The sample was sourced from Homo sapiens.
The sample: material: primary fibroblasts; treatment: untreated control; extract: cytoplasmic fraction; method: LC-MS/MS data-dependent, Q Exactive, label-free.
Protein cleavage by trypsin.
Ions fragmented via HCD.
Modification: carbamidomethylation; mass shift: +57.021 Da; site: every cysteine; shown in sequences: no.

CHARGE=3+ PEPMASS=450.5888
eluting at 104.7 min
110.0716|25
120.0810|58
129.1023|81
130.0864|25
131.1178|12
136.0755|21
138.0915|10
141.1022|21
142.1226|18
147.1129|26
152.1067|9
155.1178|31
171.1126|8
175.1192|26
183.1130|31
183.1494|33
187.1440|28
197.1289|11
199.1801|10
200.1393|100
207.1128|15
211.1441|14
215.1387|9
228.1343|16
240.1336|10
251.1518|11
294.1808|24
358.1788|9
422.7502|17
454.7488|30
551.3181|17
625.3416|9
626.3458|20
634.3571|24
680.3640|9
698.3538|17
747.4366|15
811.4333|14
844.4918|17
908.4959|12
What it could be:
1. NLLTPLM[+15.9949]EKFK 99%
Mods: oxidation on M7 | Theoretical neutral mass: 1348.7425 Da | Mass error: +1.6 ppm | Bonds covered: 7 of 10 | From protein: Exportin-T (XPOT, O43592) | Measured neutral mass: 1348.745 Da
Interpreted peaks: immonium F at 120.0810, y1-H2O at 129.1023, y1-NH3 at 130.0864, y1 at 147.1129, a2 at 200.1393, b2 at 228.1343, y2 at 294.1808, internal-PLM[+15.9949] at 358.1788, y7-CH4SO^2 at 422.7502, y7^2 at 454.7488, y4 at 551.3181, y5-CH4SO at 634.3571, y5 at 698.3538, y6-CH4SO at 747.4366, y6 at 811.4333, y7-CH4SO at 844.4918, y7 at 908.4959